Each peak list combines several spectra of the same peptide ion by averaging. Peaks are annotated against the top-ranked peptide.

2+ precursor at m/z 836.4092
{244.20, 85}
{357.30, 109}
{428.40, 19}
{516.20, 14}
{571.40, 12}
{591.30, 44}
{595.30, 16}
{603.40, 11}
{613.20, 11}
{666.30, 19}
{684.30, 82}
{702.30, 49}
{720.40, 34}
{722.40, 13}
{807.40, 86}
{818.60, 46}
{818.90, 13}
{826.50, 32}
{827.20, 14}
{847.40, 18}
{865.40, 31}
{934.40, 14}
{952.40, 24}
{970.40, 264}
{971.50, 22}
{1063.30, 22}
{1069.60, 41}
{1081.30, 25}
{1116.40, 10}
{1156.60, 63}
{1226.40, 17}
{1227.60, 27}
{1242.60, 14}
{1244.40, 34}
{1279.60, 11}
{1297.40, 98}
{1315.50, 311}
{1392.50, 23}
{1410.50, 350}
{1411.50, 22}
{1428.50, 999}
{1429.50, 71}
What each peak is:
244.20: y2+
357.30: y3+
591.30: y5+
720.40: y6+
807.40: y7+
970.40: y8+
1069.60: y9+
1156.60: y10+
1227.60: y11+
516.20: b5+
702.30: b7+
865.40: b8+
952.40: b9+
1081.30: b10+
1244.40: b11+
1315.50: b12+
1428.50: b13+
684.30: b7-H2O+
847.40: b8-H2O+
934.40: b9-H2O+
1063.30: b10-H2O+
1297.40: b12-H2O+
1410.50: b13-H2O+
971.50: y8+ isotope
1411.50: b13-H2O+ isotope
1429.50: b13+ isotope
Leading candidate: DLSEASVYSEYAIPK (0.99)
Modifications: none | Chemical formula: C75H114N16O27 | Monoisotopic mass: 1670.8039 Da | Backbone bonds with an ion: 10 of 14 | From protein: Small ribosomal subunit protein eS26A (rps2601, Q9UT56) | Protein positions: 52-66 | Taxon: Schizosaccharomyces pombe | Residues whose order the peaks leave open: D1-E4, P14-K15

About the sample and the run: The sample was obtained from Schizosaccharomyces pombe. How were the ions fragmented? By CID. Fragment m/z values are accurate only to about 0.5.